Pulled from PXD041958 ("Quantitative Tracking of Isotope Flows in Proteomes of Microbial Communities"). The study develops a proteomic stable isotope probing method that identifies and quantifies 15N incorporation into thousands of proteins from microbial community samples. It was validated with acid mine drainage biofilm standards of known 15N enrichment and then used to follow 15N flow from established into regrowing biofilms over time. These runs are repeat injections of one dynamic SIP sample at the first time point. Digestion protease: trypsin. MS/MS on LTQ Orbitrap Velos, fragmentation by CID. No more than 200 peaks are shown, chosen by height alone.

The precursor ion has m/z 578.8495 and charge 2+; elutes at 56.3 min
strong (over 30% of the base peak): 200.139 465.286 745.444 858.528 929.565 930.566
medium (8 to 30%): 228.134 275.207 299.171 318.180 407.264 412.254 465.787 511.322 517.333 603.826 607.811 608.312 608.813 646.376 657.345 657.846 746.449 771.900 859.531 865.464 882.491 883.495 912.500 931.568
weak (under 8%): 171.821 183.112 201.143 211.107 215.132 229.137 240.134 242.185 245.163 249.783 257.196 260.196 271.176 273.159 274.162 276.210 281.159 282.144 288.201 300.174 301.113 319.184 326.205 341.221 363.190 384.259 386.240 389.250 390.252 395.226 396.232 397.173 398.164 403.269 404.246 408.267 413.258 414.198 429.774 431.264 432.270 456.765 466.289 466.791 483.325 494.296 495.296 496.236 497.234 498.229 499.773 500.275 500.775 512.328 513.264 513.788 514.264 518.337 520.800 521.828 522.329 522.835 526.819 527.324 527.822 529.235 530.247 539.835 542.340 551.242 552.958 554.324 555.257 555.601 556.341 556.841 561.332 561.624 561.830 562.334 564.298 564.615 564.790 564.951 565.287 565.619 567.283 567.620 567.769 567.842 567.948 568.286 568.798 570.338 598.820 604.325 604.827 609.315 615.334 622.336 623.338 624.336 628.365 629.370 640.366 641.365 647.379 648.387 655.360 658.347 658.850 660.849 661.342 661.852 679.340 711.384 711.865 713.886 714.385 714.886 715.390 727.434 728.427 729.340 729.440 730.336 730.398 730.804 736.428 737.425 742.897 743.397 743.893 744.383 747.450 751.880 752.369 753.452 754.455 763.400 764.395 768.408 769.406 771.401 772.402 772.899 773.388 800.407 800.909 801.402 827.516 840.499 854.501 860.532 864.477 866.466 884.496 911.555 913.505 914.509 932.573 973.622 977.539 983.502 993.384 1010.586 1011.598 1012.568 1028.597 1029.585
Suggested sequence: NIALVEIQ(deam)KK, probability 98%
PTMs: deamidation on Q8 | Elemental formula: C52H93N13O16 | Calculated monoisotopic mass: 1155.6863 Da | Precursor error: -1.6 ppm | Cleavages seen: 9 of 9 | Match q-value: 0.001 | Residues the ladder does not order: none
Peak annotations: 929.57: y8+, 930.57: y8+ 13C, 465.29: y8++, 745.44: y6+, 858.53: y7+, 200.14: a2+, 299.17: b3+, 275.21: y2+, 882.49: b8+, 228.13: b2+, 646.38: y5+, 465.79: y8++ 13C, 859.53: y7+ 13C, 746.45: y6+ 13C, 931.57: y8+ 13C2, 412.25: b4+, 517.33: y4+, 883.50: b8+ 13C, 865.46: b8-NH3+, 511.32: b5+, 753.45: b7+, 521.83: y9++, 647.38: y5+ 13C, 466.29: y8++ 13C2, 640.37: b6+, 211.11: b2-NH3+, 747.45: y6+ 13C2, 300.17: b3+ 13C, 623.34: b6-NH3+, 257.20: y2-H2O+, 522.33: y9++ 13C, 866.47: b8-NH3+ 13C, 860.53: y7+ 13C2, 494.30: b5-NH3+, 282.14: b3-NH3+, 911.56: y8-H2O+, 386.24: y3-H2O+, 276.21: y2+ 13C, 518.34: y4+ 13C, 736.43: b7-NH3+, 1010.59: b9+, 404.25: y3+, 628.37: y5-H2O+, 201.14: a2+ 13C, 483.33: a5+, 413.26: b4+ 13C, 884.50: b8+ 13C2, 727.43: y6-H2O+, 641.37: b6+ 13C, 229.14: b2+ 13C, 754.46: b7+ 13C, 512.33: b5+ 13C, 932.57: y8+ 13C3, 281.16: b3-H2O+, 624.34: b6-NH3+ 13C, 395.23: b4-NH3+, 522.84: y9++ 13C2, 570.34: precursor-NH3++, 864.48: b8-H2O+, 466.79: y8++ 13C3, 495.30: b5-NH3+ 13C, 629.37: y5-H2O+ 13C, 648.39: y5+ 13C2, 854.50: a8+, 384.26: a4+, 271.18: a3+